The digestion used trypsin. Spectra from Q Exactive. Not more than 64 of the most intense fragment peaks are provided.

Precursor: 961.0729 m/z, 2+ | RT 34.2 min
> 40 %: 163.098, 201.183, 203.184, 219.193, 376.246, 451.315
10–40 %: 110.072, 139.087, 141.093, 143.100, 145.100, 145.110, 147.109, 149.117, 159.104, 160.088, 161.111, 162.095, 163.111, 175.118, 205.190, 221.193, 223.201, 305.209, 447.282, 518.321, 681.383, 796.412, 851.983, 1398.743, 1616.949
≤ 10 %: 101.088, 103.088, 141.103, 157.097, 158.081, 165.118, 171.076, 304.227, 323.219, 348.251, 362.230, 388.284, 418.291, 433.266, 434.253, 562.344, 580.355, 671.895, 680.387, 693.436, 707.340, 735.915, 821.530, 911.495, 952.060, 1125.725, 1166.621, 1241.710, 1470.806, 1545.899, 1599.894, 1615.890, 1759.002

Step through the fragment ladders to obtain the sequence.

The precursor m/z of 961.0729 at charge 2+ translates to a neutral mass of 1920.131 Da.

Reading from the C-terminal end, the y series starts at water plus a proton (19.018):
y1 451.315: +432.297 = K(+304.21)
y2 580.355: +129.040 = E
y3 693.436: +113.081 = L/I
y4 1125.725: +432.289 = K(+304.21)
y(n) 1545.899: +420.174 = a gap (residues unknown)
From: last y ion; to: whole peptide (MH+); difference: 375.24 = A with the terminal +304.21

Beginning at a proton (1.007), read the b ions from the N-terminus:
b1 376.246: +375.239 = A with the terminal +304.21
b2 447.282: +71.036 = A
b3 518.321: +71.039 = A
b4 681.383: +163.062 = Y
b5 796.412: +115.029 = D

The peptide comes out as (itraq8)-AAAYDK(itraq8)LEK(itraq8), calculated mass 1920.145 Da. The steps do not tell L from I, so the letters chosen there are not shown by the ladders.

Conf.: confident, 99%
Peaks accounted for:
376.246  b1+
451.315  y1+
447.282  b2+
305.209  cleaved tag
796.412  b5+
518.321  b3+
681.383  b4+
1125.725  y4+
580.355  y2+
348.251  a1+
693.436  y3+
1470.806  b8+
562.344  y2-H2O+
952.060  precursor-H2O++
1545.899  y8+
735.915  b8++